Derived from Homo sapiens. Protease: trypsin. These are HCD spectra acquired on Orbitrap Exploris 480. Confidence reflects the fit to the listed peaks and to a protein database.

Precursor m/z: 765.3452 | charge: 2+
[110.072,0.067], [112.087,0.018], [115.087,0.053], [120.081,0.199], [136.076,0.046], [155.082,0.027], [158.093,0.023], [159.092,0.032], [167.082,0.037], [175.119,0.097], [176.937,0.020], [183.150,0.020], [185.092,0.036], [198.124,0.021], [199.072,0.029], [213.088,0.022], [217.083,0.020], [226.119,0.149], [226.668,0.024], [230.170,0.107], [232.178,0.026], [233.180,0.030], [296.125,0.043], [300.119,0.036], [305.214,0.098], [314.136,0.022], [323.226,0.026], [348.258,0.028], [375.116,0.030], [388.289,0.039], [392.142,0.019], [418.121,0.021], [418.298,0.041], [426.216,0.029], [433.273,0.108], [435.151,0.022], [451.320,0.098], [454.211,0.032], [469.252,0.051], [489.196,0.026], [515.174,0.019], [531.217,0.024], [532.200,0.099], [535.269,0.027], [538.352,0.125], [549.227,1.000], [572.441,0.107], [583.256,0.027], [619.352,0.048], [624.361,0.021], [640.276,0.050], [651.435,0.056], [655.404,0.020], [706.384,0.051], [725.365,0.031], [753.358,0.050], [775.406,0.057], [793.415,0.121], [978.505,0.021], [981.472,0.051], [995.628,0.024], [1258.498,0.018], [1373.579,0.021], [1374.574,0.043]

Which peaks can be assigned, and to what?
175.119: y1 +R
549.227: y4 +PQC(+45.99)
454.211: b1 +(+304.21)-C(+45.99)
583.256: b2 +E
640.276: b3 +G
753.358: b4 +L
981.472: b6 +LD
158.093: y1-NH3
435.151: y3-NH3
531.217: y4-H2O
532.200: y4-NH3
426.216: a1
725.365: a4
375.116: int(PQC(+45.99))
112.087: imm(R-NH3)
305.214: tag ion

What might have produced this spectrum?
(+304.21)-C(+45.99)EGLLDPQC(+45.99)R [0.99]

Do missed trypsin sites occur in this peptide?
Missed sites: 0.